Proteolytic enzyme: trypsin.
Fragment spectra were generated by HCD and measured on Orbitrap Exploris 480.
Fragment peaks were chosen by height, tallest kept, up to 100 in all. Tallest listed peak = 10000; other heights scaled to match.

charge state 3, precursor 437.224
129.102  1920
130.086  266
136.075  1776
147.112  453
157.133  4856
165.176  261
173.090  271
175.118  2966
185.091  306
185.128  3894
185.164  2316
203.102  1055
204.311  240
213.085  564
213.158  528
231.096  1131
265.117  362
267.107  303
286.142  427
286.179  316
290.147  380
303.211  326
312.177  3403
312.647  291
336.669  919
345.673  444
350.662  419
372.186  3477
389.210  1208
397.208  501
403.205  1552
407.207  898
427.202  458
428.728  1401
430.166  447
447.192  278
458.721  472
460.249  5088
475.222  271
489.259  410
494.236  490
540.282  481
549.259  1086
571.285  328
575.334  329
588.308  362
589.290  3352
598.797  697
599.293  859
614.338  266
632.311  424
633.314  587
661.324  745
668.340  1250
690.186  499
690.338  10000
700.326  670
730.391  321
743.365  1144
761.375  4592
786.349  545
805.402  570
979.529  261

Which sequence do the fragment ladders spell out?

For the precursor at m/z 437.224 in charge state 3+, the neutral mass is 1308.650 Da.

For the y series, read from the C-terminus and start from water plus a proton (19.018):
y1 175.118: +156.100 = R
y2 312.177: +137.059 = H
y3 427.202: +115.025 = D
y4 540.282: +113.080 = L/I
y5 668.340: +128.058 = Q
y6 805.402: +137.062 = H
Remaining mass between the last y ion and MH+: 504.26 = a gap (residues unknown)

Putting the steps together: <gap 504.26>HQLDHR. This is not a full sequence. Leu and Ile weigh the same, so both are written L.

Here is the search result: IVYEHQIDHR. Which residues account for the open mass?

The gap of 504.26 is IVYE, calculated 504.258.
The peptide's calculated mass is 1308.657 Da.

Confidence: 90%
Marked peaks:
mz,ion
175.12,y1
312.18,y2
427.20,y3
540.28,y4
668.34,y5
805.40,y6
403.21,y6++
549.26,y8++
598.80,y9++
213.16,b2
458.72,y7-H2O++
185.16,a2
430.17,int(YEH)
494.24,int(HQID)
136.08,imm(Y)
599.29,y9++ isotope